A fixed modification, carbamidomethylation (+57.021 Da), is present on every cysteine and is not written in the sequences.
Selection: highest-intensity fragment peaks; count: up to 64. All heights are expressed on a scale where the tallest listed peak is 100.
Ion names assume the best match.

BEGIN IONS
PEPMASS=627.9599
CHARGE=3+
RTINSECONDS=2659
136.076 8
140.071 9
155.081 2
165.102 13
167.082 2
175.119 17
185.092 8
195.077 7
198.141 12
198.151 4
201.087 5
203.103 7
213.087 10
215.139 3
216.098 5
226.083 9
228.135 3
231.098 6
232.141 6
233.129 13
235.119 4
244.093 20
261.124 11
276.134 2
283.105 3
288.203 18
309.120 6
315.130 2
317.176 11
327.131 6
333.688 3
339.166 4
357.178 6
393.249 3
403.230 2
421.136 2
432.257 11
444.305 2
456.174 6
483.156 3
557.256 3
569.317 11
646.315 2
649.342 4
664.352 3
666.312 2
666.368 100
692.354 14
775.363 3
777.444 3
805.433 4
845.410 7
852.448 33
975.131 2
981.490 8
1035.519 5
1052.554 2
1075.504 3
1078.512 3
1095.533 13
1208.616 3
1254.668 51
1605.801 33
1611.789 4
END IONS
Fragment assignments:
y1	175.12
y2	232.14
y4	432.26
y5	569.32
y6	666.37
y6++	333.69
y7	852.45
y8	981.49
y9	1095.53
y10	1208.62
b2	231.10
y6-NH3	649.34
y9-NH3	1078.51
b2-H2O	213.09
b3-H2O	327.13
b4-H2O	456.17
a2	203.10
internal EA	201.09
internal TN	216.10
internal NE-H2O	226.08
internal LN	228.14
internal PH	235.12
internal NE	244.09
internal NEA	315.13
internal ELN-H2O	339.17
internal ELN	357.18
Interpretation: ETNEAELNEWPHSIGR, probability 99%
Calculated monoisotopic mass: 1880.8653 Da
Cleavages seen: 10 of 15
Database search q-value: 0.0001
From protein: Putative cationic amino acid transporter (G4VCI8)
Organism: Schistosoma mansoni
Measured neutral mass: 1880.858 Da
Stretches of unproven order: E1-T2, N3-E6, S13-I14

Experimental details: Source organism: Schistosoma mansoni. Sample details: material: esophageal fragment; time: adult, 45 days after mouse infection. Protease used: trypsin.